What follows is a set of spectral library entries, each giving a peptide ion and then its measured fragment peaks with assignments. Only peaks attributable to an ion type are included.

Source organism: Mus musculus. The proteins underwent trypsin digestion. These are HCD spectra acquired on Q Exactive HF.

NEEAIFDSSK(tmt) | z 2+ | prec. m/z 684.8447
102.055 211 "immonium E"
120.081 142 "immonium F"
201.087 197 "internal EA"
216.098 382 "a2"
226.082 280 "b2-H2O"
227.066 145 "b2-NH3"
230.170 871 "intact tag"
244.093 999 "b2"
259.092 72 "internal EE"
312.119 88 "internal EEA-H2O"
330.129 101 "internal EEA"
355.125 69 "b3-H2O"
356.109 223 "b3-NH3"
373.135 783 "b3"
376.276 527 "y1"
426.161 63 "b4-H2O"
427.146 165 "b4-NH3"
444.172 322 "b4"
463.308 288 "y2"
550.340 965 "y3"
665.367 570 "y4"
794.423 63 "y5-H2O"
812.435 898 "y5"
925.519 256 "y6"
996.556 122 "y7"
Probability: 99%